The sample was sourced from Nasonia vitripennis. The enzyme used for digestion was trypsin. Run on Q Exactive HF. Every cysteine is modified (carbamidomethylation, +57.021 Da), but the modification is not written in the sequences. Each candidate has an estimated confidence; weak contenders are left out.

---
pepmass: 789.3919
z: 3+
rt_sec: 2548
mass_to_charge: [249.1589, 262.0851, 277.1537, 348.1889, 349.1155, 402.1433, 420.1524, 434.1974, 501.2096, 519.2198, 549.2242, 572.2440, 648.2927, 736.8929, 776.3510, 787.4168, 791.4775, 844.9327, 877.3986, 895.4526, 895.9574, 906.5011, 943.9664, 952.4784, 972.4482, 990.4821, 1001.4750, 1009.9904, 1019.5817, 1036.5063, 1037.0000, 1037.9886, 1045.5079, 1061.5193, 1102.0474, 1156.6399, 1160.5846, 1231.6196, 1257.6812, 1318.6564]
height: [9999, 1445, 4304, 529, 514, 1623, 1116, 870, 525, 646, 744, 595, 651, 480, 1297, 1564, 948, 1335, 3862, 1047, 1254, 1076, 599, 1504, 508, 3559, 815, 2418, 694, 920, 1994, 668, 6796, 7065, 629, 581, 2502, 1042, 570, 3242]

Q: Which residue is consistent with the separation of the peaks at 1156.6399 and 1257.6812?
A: Taking the difference yields 101.0413, in agreement with threonine (T), residue mass 101.0477.

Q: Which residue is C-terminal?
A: Residue: lysine (K).

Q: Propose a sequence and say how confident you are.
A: YLADNTDTSQTHIDKFQQLK
P(correct): 99%

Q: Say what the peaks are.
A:
y6 791.4775
y7 906.5011
y8 1019.5817
y9 1156.6399
y10 1257.6812
y12(2+) 736.8929
y13(2+) 787.4168
y14(2+) 844.9327
y15(2+) 895.4526
y16(2+) 952.4784
y17(2+) 1009.9904
y18(2+) 1045.5079
y19(2+) 1102.0474
b2 277.1537
b3 348.1889
y16-NH3(2+) 943.9664
y17-NH3(2+) 1001.4750
y18-H2O(2+) 1036.5063
y18-NH3(2+) 1037.0000
a2 249.1589
y15(2+) 13C 895.9574
Apparently also in the isolation window: TCSAVALTQVDSGDR, 2+, precursor 790.37. Ions: b2 262.0851, b3 349.1155, b4 420.1524, y4 434.1974, b5 519.2198, y5 549.2242, y6 648.2927, y7 776.3510, y8 877.3986, y9 990.4821, y10 1061.5193, y11 1160.5846, y12 1231.6196, y13 1318.6564